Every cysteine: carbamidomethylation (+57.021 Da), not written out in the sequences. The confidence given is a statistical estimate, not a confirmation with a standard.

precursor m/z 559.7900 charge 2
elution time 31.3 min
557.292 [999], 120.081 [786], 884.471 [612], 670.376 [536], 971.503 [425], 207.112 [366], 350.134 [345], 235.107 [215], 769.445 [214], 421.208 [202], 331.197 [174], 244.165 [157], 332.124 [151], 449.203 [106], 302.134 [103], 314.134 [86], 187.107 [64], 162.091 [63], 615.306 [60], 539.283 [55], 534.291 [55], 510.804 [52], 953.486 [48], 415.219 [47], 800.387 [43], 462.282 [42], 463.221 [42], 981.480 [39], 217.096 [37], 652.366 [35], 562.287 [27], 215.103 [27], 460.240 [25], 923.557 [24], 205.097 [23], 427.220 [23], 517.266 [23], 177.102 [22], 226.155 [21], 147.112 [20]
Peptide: FSDVLPESPK
Confidence: secure, 99%
PTMs: none
Precursor error: -0.1 ppm
Backbone bonds with an ion: 9 of 9
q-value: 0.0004
Neutral mass: 1117.565 Da
Termini: one end was not made by the enzyme
Order not fixed by the main ion series: none
What each peak is: 557.292 -> y5, 120.081 -> imm F, 884.471 -> y8, 670.376 -> y6, 971.503 -> y9, 207.112 -> a2, 350.134 -> b3, 235.107 -> b2, 769.445 -> y7, 421.208 -> a4, 331.197 -> y3, 244.165 -> y2, 332.124 -> b3-H2O, 449.203 -> b4, 302.134 -> int SDV, 314.134 -> int PES, 187.107 -> int DV-CO, 539.283 -> y5-H2O, 534.291 -> a5, 953.486 -> y9-H2O, 415.219 -> int SDVL, 217.096 -> b2-H2O, 652.366 -> y6-H2O, 562.287 -> b5, 215.103 -> int DV, 460.240 -> y4, 427.220 -> int LPES, 226.155 -> y2-H2O, 147.112 -> y1

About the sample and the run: Recorded for this sample: run type: standard; material: synthetic tryptic peptide pool. Mass spectrometer Orbitrap Fusion ETD, fragmentation HCD. Sample: chemically synthesised peptides.